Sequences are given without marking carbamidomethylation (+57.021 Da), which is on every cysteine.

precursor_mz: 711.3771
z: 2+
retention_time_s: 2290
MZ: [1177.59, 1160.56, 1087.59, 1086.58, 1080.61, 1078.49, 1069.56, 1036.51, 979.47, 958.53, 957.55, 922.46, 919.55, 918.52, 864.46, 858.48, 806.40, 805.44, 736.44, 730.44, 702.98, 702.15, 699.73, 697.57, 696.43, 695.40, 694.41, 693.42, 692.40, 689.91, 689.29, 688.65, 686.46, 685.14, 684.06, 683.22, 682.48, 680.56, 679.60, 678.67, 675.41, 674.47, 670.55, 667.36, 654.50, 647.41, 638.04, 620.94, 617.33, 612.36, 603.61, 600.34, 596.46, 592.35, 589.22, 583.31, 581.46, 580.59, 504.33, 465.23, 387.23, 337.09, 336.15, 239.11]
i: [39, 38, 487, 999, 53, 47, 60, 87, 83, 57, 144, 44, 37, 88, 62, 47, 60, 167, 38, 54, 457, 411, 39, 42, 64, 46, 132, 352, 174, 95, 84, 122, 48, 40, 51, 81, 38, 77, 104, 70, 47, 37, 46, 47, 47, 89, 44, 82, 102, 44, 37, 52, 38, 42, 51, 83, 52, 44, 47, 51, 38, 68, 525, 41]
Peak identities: 239.11 is y2 | 336.15 is y3 | 465.23 is y4 | 692.40 is y6 | 805.44 is y7 | 918.52 is y8 | 1160.56 is y10 | 504.33 is b4 | 617.33 is b5 | 730.44 is b6 | 858.48 is b7 | 957.55 is b8 | 1086.58 is b9 | 620.94 is b11++ | 675.41 is y6-NH3 | 600.34 is b5-NH3 | 1069.56 is b9-NH3 | 589.22 is a5 | 702.15 is prec-H2O++ | 806.40 is y7 M+1 | 919.55 is y8 M+1 | 958.53 is b8 M+1 | 1087.59 is b9 M+1
Sequence: FNNQILKVEPGY
Probability: 99%
Elemental formula: C66H100N16O19
Calculated monoisotopic mass: 1420.7351 Da
Mass error: +3.2 ppm
Bonds covered: 9 of 11
Termini: one end was not made by the enzyme
Residues the ladder does not order: F1-N2, N3-Q4

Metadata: Conditions of this sample: run type: standard; material: synthetic tryptic peptide pool. Fragmentation by CID; spectra measured on Orbitrap Fusion ETD. MS2 resolution: low (0.5 m/z tolerance). Material: synthetic peptides.